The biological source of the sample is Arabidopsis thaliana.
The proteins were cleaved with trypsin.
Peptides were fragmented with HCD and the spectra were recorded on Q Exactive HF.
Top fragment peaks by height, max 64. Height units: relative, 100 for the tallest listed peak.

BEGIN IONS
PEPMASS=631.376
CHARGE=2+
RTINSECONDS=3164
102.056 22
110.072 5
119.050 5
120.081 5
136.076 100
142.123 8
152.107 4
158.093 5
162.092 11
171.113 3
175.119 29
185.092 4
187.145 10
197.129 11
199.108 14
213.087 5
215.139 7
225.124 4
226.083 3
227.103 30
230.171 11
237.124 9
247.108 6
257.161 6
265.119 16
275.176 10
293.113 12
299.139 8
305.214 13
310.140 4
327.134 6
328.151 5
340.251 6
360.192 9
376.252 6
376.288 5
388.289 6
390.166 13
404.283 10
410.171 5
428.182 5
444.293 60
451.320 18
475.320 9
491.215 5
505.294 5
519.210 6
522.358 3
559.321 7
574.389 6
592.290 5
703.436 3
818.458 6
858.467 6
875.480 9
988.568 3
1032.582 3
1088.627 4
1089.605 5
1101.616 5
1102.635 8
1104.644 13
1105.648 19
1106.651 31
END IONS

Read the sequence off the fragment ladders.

The precursor's neutral mass is 1260.737 Da, given m/z 631.376 and charge 2+.

Beginning at water plus a proton (19.018), read the y ions from the C-terminus:
y1 175.119: +156.101 = R
y(n) 444.293: +269.174 = a gap (could be L/I + R, in either order)
y(n) 559.321: +115.028 = D
y(n) 858.467: +299.146 = a gap (could be L/I + W, in either order)
Mass difference, last y ion to MH+: 403.28 = V with the terminal +304.21

In the b series, reading runs from the N-terminus and begins at a proton (1.007):
b1 404.283: +403.276 = V with the terminal +304.21
b2 475.320: +71.037 = A
b3 574.389: +99.069 = V
b4 703.436: +129.047 = E
b5 818.458: +115.022 = D
b6 875.480: +57.022 = G
b7 988.568: +113.088 = L/I
From the final b ion to the whole peptide (MH+ minus water): 255.17 = a gap (could be R + V, in either order)

b 988.568 plus y 175.119 differs from the neutral mass plus two protons by 99.06 = V

Record: peptide [+304.2071]-VAVEDGLVR, matched; mass 1260.736 Da, calculated. The steps do not tell L from I, so the letters chosen there are not shown by the ladders.

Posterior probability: 99%
Identified fragments: {"175.119": "y1", "444.293": "y4", "559.321": "y5", "858.467": "y8", "404.283": "b1", "475.320": "b2", "574.389": "b3", "703.436": "b4", "818.458": "b5", "875.480": "b6", "988.568": "b7", "158.093": "y1-NH3", "257.161": "y2-NH3", "376.288": "a1", "102.056": "imm(E)", "305.214": "intact tag"}